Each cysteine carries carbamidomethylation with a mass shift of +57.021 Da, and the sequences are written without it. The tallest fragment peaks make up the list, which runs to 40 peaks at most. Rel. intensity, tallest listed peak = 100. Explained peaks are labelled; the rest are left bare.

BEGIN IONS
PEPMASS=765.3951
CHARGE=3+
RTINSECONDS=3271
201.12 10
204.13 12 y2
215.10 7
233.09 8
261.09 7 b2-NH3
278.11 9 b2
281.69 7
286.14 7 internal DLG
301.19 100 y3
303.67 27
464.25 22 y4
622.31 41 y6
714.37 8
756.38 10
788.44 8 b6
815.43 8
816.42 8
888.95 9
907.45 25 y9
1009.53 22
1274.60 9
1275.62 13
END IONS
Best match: YNQLLRIEEDLGDIASYPGK
Chance of being right: 0.90
Elemental formula: C102H160N26O34
Calculated mass: 2293.1590 Da
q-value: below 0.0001
Order taken from the database: Y1-N2, Q3-R6, I7-L11, G12-I14, A15-S16, G19-K20

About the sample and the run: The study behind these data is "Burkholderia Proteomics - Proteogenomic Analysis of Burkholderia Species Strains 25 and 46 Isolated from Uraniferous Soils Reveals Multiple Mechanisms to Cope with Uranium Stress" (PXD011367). The sample was taken from Burkholderia sp. H5.7(2011). Recorded for this sample: strain: SRS-46; genome: SAMN08567954; material: cells; treatment: uranyl nitrate; dose: 1000 µM uranium; time: 1 day; medium: 4 M medium with 0.04% yeast extract. The enzyme used for digestion was trypsin. The mass spectrometer was Q Exactive.